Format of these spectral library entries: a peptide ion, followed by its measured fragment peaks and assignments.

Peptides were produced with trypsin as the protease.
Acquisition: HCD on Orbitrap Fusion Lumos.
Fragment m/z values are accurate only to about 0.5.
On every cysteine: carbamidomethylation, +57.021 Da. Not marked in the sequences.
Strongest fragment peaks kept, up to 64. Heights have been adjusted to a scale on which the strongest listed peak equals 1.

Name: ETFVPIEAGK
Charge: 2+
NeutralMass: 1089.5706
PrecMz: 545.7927
mz_array: [158.08, 169.04, 183.10, 185.13, 186.18, 187.20, 195.21, 203.13, 204.20, 211.16, 213.12, 214.14, 219.21, 231.09, 233.14, 243.15, 249.13, 275.18, 296.17, 300.24, 307.80, 314.17, 315.10, 332.32, 340.23, 341.35, 342.17, 343.20, 360.17, 361.17, 378.22, 379.28, 385.30, 386.23, 404.25, 411.29, 413.35, 431.30, 432.21, 439.52, 449.20, 459.32, 468.21, 477.21, 486.28, 510.15, 513.45, 517.38, 518.31, 527.32, 528.35, 596.39, 614.38, 615.36, 713.47, 714.39, 745.46, 829.39, 830.38, 860.56, 861.49, 876.55, 877.53, 878.47]
intensity_array: [0.02, 0.01, 0.03, 0.08, 0.03, 0.02, 0.02, 0.04, 0.03, 0.03, 0.10, 0.02, 0.06, 0.04, 0.02, 0.02, 0.02, 0.07, 0.02, 0.01, 0.09, 0.07, 0.02, 0.03, 0.04, 0.02, 0.07, 0.02, 0.14, 0.03, 0.06, 0.02, 0.01, 0.02, 0.08, 0.06, 0.02, 0.07, 0.02, 0.02, 0.02, 0.02, 0.02, 0.02, 0.02, 0.02, 0.02, 0.03, 0.02, 0.03, 0.04, 0.03, 1.00, 0.30, 0.13, 0.05, 0.02, 0.02, 0.02, 0.12, 0.07, 0.03, 0.05, 0.03]
annotation: [null, null, null, null, null, null, null, "a2", "y2", null, "b2-H2O", null, null, "b2", null, null, null, "y3", null, null, "y6 2+", null, null, null, null, null, null, null, "b3-H2O", null, "b3", "b3 13C", null, "y4-H2O", "y4", null, null, null, null, null, null, "b4-H2O", null, null, null, null, null, "y5", "y5 13C", null, null, "y6-H2O", "y6", "y6 13C", "y7", "y7 13C", null, null, null, "y8", "y8 13C", null, null, null]
Certainty: confident

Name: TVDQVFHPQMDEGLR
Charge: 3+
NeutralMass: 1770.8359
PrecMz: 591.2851
mz_array: [169.17, 173.15, 174.12, 187.18, 201.18, 207.16, 215.21, 226.15, 243.16, 244.18, 249.18, 298.21, 343.24, 353.29, 354.21, 371.25, 381.31, 455.25, 472.28, 473.39, 474.32, 516.30, 517.30, 534.20, 541.91, 548.89, 554.03, 563.02, 564.05, 585.45, 599.37, 615.51, 619.58, 627.38, 629.41, 630.39, 643.41, 665.13, 709.37, 720.49, 729.16, 744.42, 747.50, 765.55, 786.60, 787.40, 788.04, 827.45, 831.46, 836.58, 945.53, 946.52, 947.50, 951.51, 956.49, 957.50, 1027.55, 1028.51, 1082.59, 1083.59, 1124.60, 1125.55, 1229.64, 1230.62]
intensity_array: [0.10, 0.86, 0.08, 0.09, 0.18, 0.12, 0.09, 0.16, 0.13, 0.20, 0.09, 0.09, 0.16, 0.10, 0.30, 0.09, 0.09, 0.13, 0.12, 0.17, 0.17, 0.19, 0.15, 0.10, 0.25, 0.09, 0.20, 0.80, 0.21, 0.11, 0.10, 0.14, 0.10, 0.16, 0.17, 0.11, 0.14, 0.13, 0.10, 0.26, 0.15, 0.10, 0.15, 0.13, 0.97, 0.28, 0.10, 0.10, 0.09, 0.09, 1.00, 0.56, 0.29, 0.11, 0.15, 0.11, 0.18, 0.13, 0.19, 0.12, 0.29, 0.21, 0.12, 0.09]
annotation: [null, "a2", null, null, "b2", null, null, null, null, null, null, "b3-H2O", null, null, null, null, null, null, null, "y8 2+", "y4", null, null, null, "y9 2+", null, null, null, null, "parent-H2O 3+", null, "y10 2+", null, null, null, null, null, "y11 2+", null, "y6", "y12 2+", null, null, null, "y13 2+", null, null, "b7", "y7-NH3", null, "y8", "y8 13C", null, null, null, null, null, null, "y9", "y9 13C", null, null, "y10", "y10 13C"]
Certainty: confident

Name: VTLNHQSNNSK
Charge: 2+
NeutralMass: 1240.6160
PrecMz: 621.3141
mz_array: [173.18, 201.13, 234.16, 296.21, 348.18, 400.18, 407.57, 416.07, 428.30, 445.31, 447.57, 456.43, 462.04, 464.85, 475.36, 476.23, 493.25, 494.23, 495.13, 497.37, 503.64, 512.58, 521.54, 531.28, 532.51, 538.35, 540.36, 543.09, 545.21, 549.37, 557.35, 559.53, 563.21, 564.00, 565.34, 566.40, 568.16, 569.23, 571.98, 577.61, 586.23, 593.24, 594.78, 603.57, 604.34, 612.55, 613.55, 660.40, 677.34, 678.28, 686.29, 693.32, 780.49, 797.41, 814.49, 815.50, 894.41, 911.42, 928.42, 929.47, 1009.40, 1041.64, 1042.57, 1095.43]
intensity_array: [0.13, 0.15, 0.18, 0.10, 0.18, 0.09, 0.20, 0.13, 0.09, 0.09, 0.26, 0.20, 0.09, 0.23, 0.10, 0.16, 0.08, 0.44, 0.19, 0.12, 0.11, 0.16, 0.37, 0.12, 0.11, 0.10, 0.10, 0.12, 0.09, 0.33, 0.16, 0.08, 0.13, 0.11, 0.09, 0.12, 0.17, 0.11, 0.48, 0.21, 0.11, 0.09, 0.09, 0.51, 0.27, 1.00, 0.41, 0.24, 0.31, 0.12, 0.08, 0.15, 0.12, 0.09, 0.26, 0.12, 0.10, 0.16, 0.40, 0.23, 0.11, 0.11, 0.20, 0.10]
annotation: ["a2", "b2", "y2", "b3-H2O", "y3", "a4", null, null, "b4", null, null, null, null, "y8 2+", null, null, null, null, null, null, null, null, "y9 2+", "y5-H2O", null, null, null, null, null, "y5", null, null, null, null, "b5", null, null, null, "y10 2+", null, null, null, null, null, null, "parent-H2O 2+", null, null, "y6", "y6 13C", null, "b6", "b7", "y7-NH3", "y7", "y7 13C", "b8", "y8-NH3", "y8", "y8 13C", null, "y9", null, "b10"]
Certainty: confident

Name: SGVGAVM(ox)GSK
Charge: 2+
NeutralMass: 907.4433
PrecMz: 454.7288
mz_array: [156.96, 158.05, 175.13, 199.08, 216.18, 219.16, 220.04, 228.16, 229.19, 234.27, 244.11, 247.12, 255.07, 291.20, 292.10, 304.37, 354.39, 356.07, 372.10, 374.27, 375.31, 382.85, 413.81, 418.22, 419.33, 432.18, 437.46, 438.28, 445.71, 447.17, 473.28, 474.26, 491.05, 515.26, 532.25, 533.37, 537.30, 538.24, 544.38, 545.40, 574.45, 601.41, 602.43, 608.39, 609.38, 643.35, 644.36, 645.41, 647.30, 648.33, 661.32, 662.31, 663.26, 665.35, 666.37, 667.49, 700.44, 701.36, 757.43, 760.40, 761.39, 764.47, 765.38, 821.38]
intensity_array: [0.04, 0.03, 0.05, 0.09, 0.02, 0.27, 0.07, 0.02, 0.02, 0.03, 0.06, 0.06, 0.03, 0.06, 0.03, 0.02, 0.04, 0.02, 0.03, 0.06, 0.03, 0.05, 0.03, 0.03, 0.03, 0.03, 0.03, 0.14, 0.04, 0.02, 0.05, 0.02, 0.02, 0.02, 0.10, 0.05, 0.14, 0.03, 0.08, 0.02, 0.02, 0.43, 0.17, 0.16, 0.04, 0.06, 0.07, 0.02, 0.02, 0.02, 0.52, 0.23, 0.05, 1.00, 0.32, 0.03, 0.03, 0.02, 0.02, 0.14, 0.06, 0.04, 0.04, 0.02]
annotation: [null, null, null, null, null, null, null, null, null, "y2", "b3", null, null, "y3", null, null, null, null, null, null, null, null, null, null, null, null, null, "y4", null, null, null, null, null, null, null, null, "y5", "y5 13C", null, null, null, null, null, "y6", "y6 13C", null, null, null, null, null, null, null, null, "y7", "y7 13C", null, null, null, null, null, null, "y8", null, "y9"]
Certainty: confident

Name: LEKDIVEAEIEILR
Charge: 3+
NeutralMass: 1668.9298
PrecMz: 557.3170
mz_array: [172.98, 175.12, 183.06, 197.15, 201.08, 213.13, 215.18, 243.14, 244.09, 288.22, 312.19, 315.13, 322.15, 335.76, 357.22, 373.16, 383.26, 400.51, 401.34, 402.36, 411.24, 426.19, 429.27, 444.19, 449.87, 456.28, 468.29, 486.30, 487.37, 499.97, 512.35, 529.47, 530.31, 531.29, 539.23, 540.33, 548.91, 550.98, 585.35, 586.19, 599.42, 600.37, 643.45, 644.40, 656.51, 663.72, 670.35, 698.44, 699.39, 754.47, 772.46, 773.42, 779.08, 785.48, 799.40, 827.41, 843.57, 844.60, 898.53, 954.51, 972.58, 973.62, 1027.54, 1028.41]
intensity_array: [0.16, 0.15, 0.14, 0.13, 0.28, 0.11, 0.16, 0.20, 0.10, 0.13, 0.16, 0.12, 0.19, 0.20, 0.14, 0.16, 0.18, 0.11, 0.50, 0.13, 0.16, 0.10, 0.15, 0.14, 0.12, 0.17, 0.10, 0.21, 0.13, 0.11, 0.10, 0.17, 0.96, 0.29, 0.21, 0.12, 0.18, 0.17, 0.12, 0.11, 0.34, 0.11, 1.00, 0.40, 0.13, 0.11, 0.11, 0.24, 0.10, 0.21, 0.58, 0.18, 0.10, 0.21, 0.10, 0.23, 0.48, 0.24, 0.10, 0.15, 0.25, 0.17, 0.23, 0.11]
annotation: [null, "y1", null, null, null, null, "a2", "b2", null, "y2", null, null, null, null, null, null, "y3-H2O", null, "y3", "y3 13C", null, null, null, null, "b8 2+", null, "b4-H2O", "b4", null, null, "y4-H2O", null, "y4", "y4 13C", null, null, null, null, null, null, "b5", "b5 13C", "y5", "y5 13C", null, null, null, "b6", "b6 13C", "y6-H2O", "y6", "y6 13C", "y13 2+", null, null, "b7", "y7", "y7 13C", "b8", null, "y8", "y8 13C", "b9", "b9 13C"]
Certainty: confident

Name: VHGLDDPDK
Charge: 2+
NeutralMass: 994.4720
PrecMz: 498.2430
mz_array: [166.04, 185.06, 204.20, 209.14, 213.20, 220.14, 231.16, 237.19, 238.13, 250.13, 262.17, 294.16, 310.17, 319.21, 341.23, 359.26, 360.24, 383.26, 388.92, 401.22, 403.52, 407.30, 418.37, 423.41, 428.53, 440.06, 445.90, 448.89, 449.83, 457.47, 461.21, 466.44, 474.24, 475.30, 480.52, 481.23, 489.57, 517.38, 522.32, 538.32, 539.26, 589.31, 590.37, 595.38, 602.31, 613.44, 614.40, 619.32, 637.32, 638.31, 696.43, 702.39, 703.31, 750.34, 759.41, 760.42, 765.39, 776.44, 779.18, 786.45, 787.38, 849.41, 850.41, 896.41]
intensity_array: [0.27, 0.05, 0.08, 0.15, 0.07, 0.20, 0.07, 0.52, 0.08, 0.12, 0.11, 0.08, 0.04, 0.06, 0.06, 0.95, 0.18, 0.05, 0.06, 0.05, 0.04, 0.04, 0.05, 0.11, 0.04, 0.04, 0.06, 0.92, 0.04, 0.04, 0.04, 0.04, 0.11, 0.04, 0.17, 0.09, 0.08, 0.07, 0.06, 0.35, 0.11, 0.05, 0.05, 0.04, 0.08, 0.20, 0.09, 0.05, 0.37, 0.11, 0.06, 0.06, 0.04, 0.05, 1.00, 0.35, 0.04, 0.04, 0.04, 0.05, 0.04, 0.06, 0.05, 0.04]
annotation: [null, null, null, "a2", null, "b2-NH3", null, "b2", null, null, "y2", "b3", null, null, "y3-H2O", "y3", "y3 13C", null, null, null, null, "b4", null, null, null, null, null, "y8 2+", null, null, null, null, "y4", "y4 13C", null, null, null, null, "b5", null, null, "y5", null, null, null, null, null, "b6-H2O", "b6", "b6 13C", null, "y6", null, null, "y7", "y7 13C", null, null, null, null, null, "b8", null, "y8"]
Certainty: confident